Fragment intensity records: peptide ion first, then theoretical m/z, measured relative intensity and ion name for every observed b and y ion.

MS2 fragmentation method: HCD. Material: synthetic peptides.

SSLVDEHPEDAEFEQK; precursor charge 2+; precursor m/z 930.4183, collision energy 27
[147.113 8] [y1]
[275.171 20] [y2]
[288.155 15] [b3]
[387.224 7] [b4]
[404.214 6] [y3]
[502.251 6] [b5]
[546.746 4] [y9++]
[551.282 15] [y4]
[615.275 11] [y10++]
[631.293 6] [b6]
[679.797 11] [y11++]
[680.325 8] [y5]
[737.310 12] [y12++]
[751.362 17] [y6]
[768.352 54] [b7]
[786.844 20] [y13++]
[843.386 20] [y14++]
[866.389 8] [y7]
[994.448 6] [b9]
[995.432 5] [y8]
[1092.484 100] [y9]
[1109.475 14] [b10]
[1180.512 7] [b11]
[1229.543 23] [y10]
[1309.554 24] [b12]
[1358.586 9] [y11]
[1456.623 11] [b13]
[1473.613 25] [y12]
[1572.681 6] [y13]
[1585.665 32] [b14]
[1713.724 9] [b15]

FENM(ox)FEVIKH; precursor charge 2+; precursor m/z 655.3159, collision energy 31
[156.077 100] [y1]
[277.118 25] [b2]
[284.172 18] [y2]
[391.161 11] [b3]
[397.256 10] [y3]
[460.239 2] [y7++]
[496.324 6] [y4]
[517.260 20] [y8++]
[538.197 11] [b4]
[581.782 8] [y9++]
[625.367 9] [y5]
[772.435 14] [y6]
[814.308 4] [b6]
[919.471 4] [y7]
[1026.460 2] [b8]
[1033.514 14] [y8]
[1162.556 3] [y9]

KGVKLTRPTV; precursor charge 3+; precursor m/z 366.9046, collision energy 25
[118.086 13] [y1]
[207.147 2] [b4++]
[219.134 3] [y2]
[263.689 7] [b5++]
[285.192 9] [b3]
[287.171 2] [y5++]
[316.187 10] [y3]
[343.713 12] [y6++]
[392.264 6] [b7++]
[407.761 17] [y7++]
[413.287 17] [b4]
[440.790 1] [b8++]
[457.295 5] [y8++]
[472.288 13] [y4]
[485.806 100] [y9++]
[491.314 18] [b9++]
[573.336 59] [y5]
[686.420 17] [y6]
[814.515 3] [y7]

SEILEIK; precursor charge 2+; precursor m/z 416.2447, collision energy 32
[147.113 43] [y1]
[217.082 99] [b2]
[260.197 100] [y2]
[330.166 14] [b3]
[389.239 22] [y3]
[502.324 86] [y4]
[615.408 86] [y5]
[744.450 12] [y6]

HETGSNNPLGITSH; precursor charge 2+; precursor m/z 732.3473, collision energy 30
[156.077 67] [y1]
[243.109 47] [y2]
[267.109 100] [b2]
[344.156 60] [y3]
[368.156 11] [b3]
[370.652 4] [b7++]
[419.178 7] [b8++]
[425.178 4] [b4]
[457.241 9] [y4]
[475.720 5] [b9++]
[504.231 7] [b10++]
[512.210 4] [b5]
[514.262 39] [y5]
[560.773 3] [b11++]
[611.297 4] [b12++]
[626.253 8] [b6]
[627.346 3] [y6]
[724.399 34] [y7]
[740.296 37] [b7]
[837.349 3] [b8]
[838.442 7] [y8]
[950.433 21] [b9]
[952.485 5] [y9]
[1007.454 18] [b10]
[1039.517 5] [y10]
[1096.538 13] [y11]
[1120.538 29] [b11]
[1197.586 52] [y12]
[1221.586 12] [b12]
[1308.618 13] [b13]
[1326.628 16] [y13]

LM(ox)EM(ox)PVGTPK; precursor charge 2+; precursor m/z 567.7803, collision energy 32
[147.113 9] [y1]
[244.166 84] [y2]
[251.155 3] [y5++]
[261.127 47] [b2]
[299.682 4] [y6++]
[345.213 9] [y3]
[373.199 3] [y7++]
[390.169 31] [b3]
[402.235 24] [y4]
[437.721 3] [y8++]
[501.303 4] [y5]
[511.238 22] [y9++]
[537.205 18] [b4]
[598.356 100] [y6]
[733.326 3] [b6]
[745.391 28] [y7]
[874.434 72] [y8]
[891.395 6] [b8]
[1021.469 9] [y9]

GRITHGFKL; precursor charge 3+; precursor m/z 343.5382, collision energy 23
[132.102 53] [y1]
[214.130 11] [b2]
[260.197 37] [y2]
[283.164 68] [b5++]
[301.176 37] [y5++]
[311.675 95] [b6++]
[327.214 16] [b3]
[351.700 5] [y6++]
[385.209 63] [b7++]
[407.265 5] [y3]
[408.242 5] [y7++]
[428.262 74] [b4]
[449.256 100] [b8++]
[464.287 95] [y4]
[565.320 26] [b5]
[601.346 16] [y5]
[622.342 42] [b6]
[769.410 63] [b7]

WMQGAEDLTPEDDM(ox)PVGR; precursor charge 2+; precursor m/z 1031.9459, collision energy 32
[175.119 8] [y1]
[232.140 18] [y2]
[318.127 21] [b2]
[428.262 28] [y4]
[446.186 15] [b3]
[503.207 4] [b4]
[516.227 5] [y9++]
[566.751 2] [y10++]
[574.244 5] [b5]
[575.297 25] [y5]
[690.324 13] [y6]
[703.287 4] [b6]
[745.327 2] [y13++]
[805.351 7] [y7]
[818.314 5] [b7]
[873.386 2] [y16++]
[931.398 3] [b8]
[934.393 3] [y8]
[1031.446 100] [y9]
[1132.494 34] [y10]
[1245.578 12] [y11]
[1360.605 12] [y12]
[1489.647 13] [y13]
[1560.685 4] [y14]
[1617.706 12] [y15]
[1745.765 2] [y16]

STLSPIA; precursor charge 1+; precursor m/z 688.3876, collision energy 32
[189.087 10] [b2]
[203.139 11] [y2]
[300.192 100] [y3]
[302.171 6] [b3]
[387.224 22] [y4]
[389.203 13] [b4]
[486.256 5] [b5]

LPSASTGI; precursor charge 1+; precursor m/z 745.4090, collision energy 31
[189.123 7] [y2]
[211.144 39] [b2]
[290.171 16] [y3]
[298.176 44] [b3]
[369.213 64] [b4]
[377.203 8] [y4]
[448.240 6] [y5]
[456.245 49] [b5]
[535.272 5] [y6]
[557.293 19] [b6]
[614.314 32] [b7]
[632.325 100] [y7]

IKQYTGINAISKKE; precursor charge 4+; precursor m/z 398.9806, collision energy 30
[148.060 16] [y1]
[242.186 12] [b2]
[246.145 4] [y4++]
[276.155 66] [y2]
[301.515 1] [y8+++]
[302.687 10] [y5++]
[317.682 4] [b5++]
[338.205 11] [y6++]
[346.192 2] [b6++]
[370.245 16] [b3]
[395.227 47] [y7++]
[402.734 1] [b7++]
[404.250 19] [y3]
[451.245 5] [y12+++]
[451.769 11] [y8++]
[459.756 5] [b8++]
[480.280 51] [y9++]
[491.282 100] [y4]
[493.944 10] [y13+++]
[495.274 2] [b9++]
[530.803 12] [y10++]
[533.308 6] [b4]
[604.366 40] [y5]
[612.335 4] [y11++]
[675.404 25] [y6]
[691.377 16] [b6]
[789.446 31] [y7]
[804.461 3] [b7]
[902.531 1] [y8]
[918.504 3] [b8]
[959.552 2] [y9]

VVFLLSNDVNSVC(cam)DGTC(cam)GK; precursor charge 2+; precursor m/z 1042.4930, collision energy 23
[199.144 8] [b2]
[204.134 15] [y2]
[346.213 42] [b3]
[364.165 27] [y3]
[459.297 62] [b4]
[465.213 8] [y4]
[522.234 27] [y5]
[572.381 54] [b5]
[637.261 23] [y6]
[659.413 15] [b6]
[773.456 8] [b7]
[797.292 100] [y7]
[813.348 12] [y15++]
[869.890 23] [y16++]
[888.483 27] [b8]
[896.360 23] [y8]
[943.425 46] [y17++]
[983.392 46] [y9]
[987.551 35] [b9]
[1097.435 77] [y10]
[1101.594 15] [b10]
[1188.626 8] [b11]
[1196.503 27] [y11]
[1287.694 12] [b12]
[1311.530 27] [y12]
[1425.573 35] [y13]
[1512.605 65] [y14]
[1625.689 23] [y15]